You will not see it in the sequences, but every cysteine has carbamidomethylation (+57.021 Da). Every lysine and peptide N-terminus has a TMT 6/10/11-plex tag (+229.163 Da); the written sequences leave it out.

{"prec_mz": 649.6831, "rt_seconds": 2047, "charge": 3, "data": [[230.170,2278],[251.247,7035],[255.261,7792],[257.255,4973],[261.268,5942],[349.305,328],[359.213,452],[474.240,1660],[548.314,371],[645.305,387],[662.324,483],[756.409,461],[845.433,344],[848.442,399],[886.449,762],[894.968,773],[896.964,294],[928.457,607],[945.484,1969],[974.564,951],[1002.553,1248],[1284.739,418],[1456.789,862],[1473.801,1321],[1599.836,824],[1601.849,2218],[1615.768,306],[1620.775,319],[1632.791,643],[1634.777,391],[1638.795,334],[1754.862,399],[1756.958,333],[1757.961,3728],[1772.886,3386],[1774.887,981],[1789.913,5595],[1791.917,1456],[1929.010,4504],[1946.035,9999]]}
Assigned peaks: 945.484 -> y7 | 1473.801 -> y10 | 359.213 -> b1 | 474.240 -> b2 | 645.305 -> b4 | 1002.553 -> b5 | 1757.961 -> b10 | 928.457 -> y7-NH3 | 1284.739 -> y8-H2O | 1456.789 -> y10-NH3 | 974.564 -> a5 | 230.170 -> cleaved tag
Call: EDGNKPGKEDGN, probability 99%
Theoretical neutral mass: 1946.0314 Da
Explained intensity: 20%
Protein match: Immunoglobulin G-binding protein A (spa, P38507)
Protein's organism: Staphylococcus aureus
Measured neutral mass: 1946.027 Da
Peptide ends: one end was not made by the enzyme
Stretches of unproven order: G3-N4, P6-D10, G11-N12

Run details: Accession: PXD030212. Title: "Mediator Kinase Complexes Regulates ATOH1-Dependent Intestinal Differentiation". The biological source of the sample is Mus musculus. The sample: material: small intestinal organoids. Digestion: trypsin. The mass spectrometer was Orbitrap Exploris 480.